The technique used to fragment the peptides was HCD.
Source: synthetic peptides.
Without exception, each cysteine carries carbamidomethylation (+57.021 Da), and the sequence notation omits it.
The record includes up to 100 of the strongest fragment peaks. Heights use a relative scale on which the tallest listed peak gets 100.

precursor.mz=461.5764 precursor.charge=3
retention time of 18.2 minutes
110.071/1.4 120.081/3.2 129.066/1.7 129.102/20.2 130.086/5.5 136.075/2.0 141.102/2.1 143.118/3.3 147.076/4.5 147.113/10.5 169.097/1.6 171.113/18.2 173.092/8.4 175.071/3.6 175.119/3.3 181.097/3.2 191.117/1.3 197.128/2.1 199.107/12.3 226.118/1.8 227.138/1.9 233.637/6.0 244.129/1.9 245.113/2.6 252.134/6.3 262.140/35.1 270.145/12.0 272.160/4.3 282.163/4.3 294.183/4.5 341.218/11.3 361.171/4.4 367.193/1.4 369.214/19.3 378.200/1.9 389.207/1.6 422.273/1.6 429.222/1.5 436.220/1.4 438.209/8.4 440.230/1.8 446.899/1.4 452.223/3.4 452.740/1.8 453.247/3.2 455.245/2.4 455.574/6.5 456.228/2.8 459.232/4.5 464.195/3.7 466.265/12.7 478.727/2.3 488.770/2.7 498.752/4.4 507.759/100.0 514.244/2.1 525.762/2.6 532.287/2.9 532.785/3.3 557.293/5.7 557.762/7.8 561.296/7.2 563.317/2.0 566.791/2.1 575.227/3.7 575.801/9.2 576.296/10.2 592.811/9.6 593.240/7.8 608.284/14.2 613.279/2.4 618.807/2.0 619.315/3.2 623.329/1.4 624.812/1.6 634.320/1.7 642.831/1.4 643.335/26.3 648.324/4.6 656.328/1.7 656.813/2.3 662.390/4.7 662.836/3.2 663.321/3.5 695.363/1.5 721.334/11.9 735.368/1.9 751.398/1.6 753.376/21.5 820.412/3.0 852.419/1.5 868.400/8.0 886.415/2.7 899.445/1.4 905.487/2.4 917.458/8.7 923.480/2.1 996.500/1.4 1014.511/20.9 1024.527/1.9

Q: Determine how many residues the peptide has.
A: Peptide length = 13 residues.

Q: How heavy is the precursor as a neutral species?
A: Subtract 1.00728 from the m/z and multiply the result by 3: 1381.707 Da.

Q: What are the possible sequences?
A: PTAVPPVKESDDK - firm, 99%

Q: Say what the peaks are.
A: y1 147.113, y2 262.140, y4 464.195, y5 593.240, y6 721.334, y6(2+) 361.171, y7 820.412, y8 917.458, y8(2+) 459.232, y9 1014.511, y9(2+) 507.759, y10(2+) 557.293, y11(2+) 592.811, y12(2+) 643.335, b2 199.107, b3 270.145, b4 369.214, b5 466.265, b6 563.317, b7 662.390, b11(2+) 561.296, b12(2+) 618.807, y1-H2O 129.102, y1-NH3 130.086, y2-H2O 244.129, y2-NH3 245.113, y5-H2O 575.227, y8-H2O 899.445, y9-H2O 996.500, y9-H2O(2+) 498.752, b2-H2O 181.097, b3-H2O 252.134, a2 171.113, a4 341.218, precursor-H2O(3+) 455.574, int TA 173.092, int VP 197.128, int TAV 272.160, int VPP 294.183, int PPVK 422.273, int PVKESD 656.328

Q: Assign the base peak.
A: The identity of the m/z 507.759 peak is y9(2+): the last 9 residues (PPVKESDDK), charge 2+.

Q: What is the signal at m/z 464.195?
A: m/z 464.195 represents y4, namely the last 4 residues (SDDK), charge 1+.

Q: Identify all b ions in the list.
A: b2, b3, b4, b5, b6, b7, b11 and b12.

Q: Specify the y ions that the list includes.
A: y1, y2, y4, y5, y6, y7, y8, y9, y10, y11 and y12.